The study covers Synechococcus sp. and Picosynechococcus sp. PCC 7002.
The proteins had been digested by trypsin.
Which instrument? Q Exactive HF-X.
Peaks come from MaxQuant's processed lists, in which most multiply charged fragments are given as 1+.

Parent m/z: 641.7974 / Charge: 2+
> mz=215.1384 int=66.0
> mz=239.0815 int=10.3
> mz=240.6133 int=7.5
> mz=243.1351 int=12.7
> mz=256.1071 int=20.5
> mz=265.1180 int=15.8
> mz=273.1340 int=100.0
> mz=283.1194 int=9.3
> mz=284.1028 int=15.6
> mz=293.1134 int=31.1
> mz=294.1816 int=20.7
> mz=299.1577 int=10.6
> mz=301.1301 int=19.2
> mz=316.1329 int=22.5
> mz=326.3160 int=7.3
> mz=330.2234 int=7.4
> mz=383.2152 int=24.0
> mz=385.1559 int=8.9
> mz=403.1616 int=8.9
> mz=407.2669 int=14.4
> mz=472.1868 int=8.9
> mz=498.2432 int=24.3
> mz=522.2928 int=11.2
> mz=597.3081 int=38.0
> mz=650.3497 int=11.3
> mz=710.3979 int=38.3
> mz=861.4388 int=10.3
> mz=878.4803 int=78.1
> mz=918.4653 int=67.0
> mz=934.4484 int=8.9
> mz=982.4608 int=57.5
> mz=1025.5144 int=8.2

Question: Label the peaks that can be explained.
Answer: 294.1816 y2 | 407.2669 y3 | 522.2928 y4 | 650.3497 y5 | 982.4608 y8 | 301.1301 b2 | 918.4653 y8-CH4SO | 283.1194 b2-H2O | 284.1028 b2-NH3 | 273.1340 a2

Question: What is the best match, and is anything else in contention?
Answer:
1. NWGM[Oxidation]QQDLFK: 0.99

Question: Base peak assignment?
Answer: Peak m/z 273.1340 -> a2: the first 2 residues (NW), charge 1+, minus CO.

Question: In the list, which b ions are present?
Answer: b2.

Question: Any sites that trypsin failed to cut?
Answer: No missed cleavages.